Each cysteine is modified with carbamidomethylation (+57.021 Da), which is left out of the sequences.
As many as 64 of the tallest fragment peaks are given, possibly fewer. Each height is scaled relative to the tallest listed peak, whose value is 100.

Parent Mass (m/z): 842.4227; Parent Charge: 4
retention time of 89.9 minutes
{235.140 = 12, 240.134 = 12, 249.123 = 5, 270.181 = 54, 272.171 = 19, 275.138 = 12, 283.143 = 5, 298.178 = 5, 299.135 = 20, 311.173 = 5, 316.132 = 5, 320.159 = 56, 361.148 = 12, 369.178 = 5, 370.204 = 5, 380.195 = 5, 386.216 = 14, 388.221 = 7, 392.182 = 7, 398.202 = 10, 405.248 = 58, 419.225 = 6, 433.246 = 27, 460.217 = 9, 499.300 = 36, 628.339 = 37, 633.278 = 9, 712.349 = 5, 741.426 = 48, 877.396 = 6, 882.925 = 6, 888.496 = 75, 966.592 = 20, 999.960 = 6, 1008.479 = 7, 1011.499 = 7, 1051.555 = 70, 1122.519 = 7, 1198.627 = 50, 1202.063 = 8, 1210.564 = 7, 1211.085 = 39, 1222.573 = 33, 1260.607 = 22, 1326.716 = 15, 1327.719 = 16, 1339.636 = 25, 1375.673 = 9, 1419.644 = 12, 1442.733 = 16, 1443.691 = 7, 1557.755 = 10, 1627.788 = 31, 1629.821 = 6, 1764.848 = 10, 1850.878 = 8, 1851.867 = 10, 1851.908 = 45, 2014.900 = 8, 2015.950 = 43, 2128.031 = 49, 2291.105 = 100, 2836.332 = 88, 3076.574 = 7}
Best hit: LVGYVSAGTVEYLYSHADDKFYFLELNPR
Est. probability: 99%
Modified residues: none
Molecular formula: C158H228N36O46
Intensity explained: 61%
From protein: Biotin carboxylase (SMACR_09567, A0A8S8ZG96)
Organism: Sordaria macrospora
Measured neutral mass: 3365.662 Da
Annotation:
272.171	y(2)
386.216	y(3)
499.300	y(4)
628.339	y(5)
741.426	y(6)
888.496	y(7)
1051.555	y(8)
1198.627	y(9)
1326.716	y(10)
1627.788	y(13)
1764.848	y(14)
882.925	y(14)^2+
1851.908	y(15)
2128.031	y(17)
2291.105	y(18)
1210.564	y(19)^2+
270.181	b(3)
433.246	b(4)
1202.063	y(19)-NH3^2+
405.248	a(4)
320.159	internal VGY
392.182	internal VEY
419.225	internal VGYV
1327.719	y(10) 13C

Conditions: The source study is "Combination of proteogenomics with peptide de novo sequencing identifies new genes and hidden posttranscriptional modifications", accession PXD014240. The sample material stems from Sordaria macrospora. Experimental condition: strain: R19027 (wild type); genotype: wild type; genome: PRJNA391581; material: mycelium; time: 7 days; medium: BMM liquid medium; method: trypsin digestion, pH 8. enzyme=trypsin.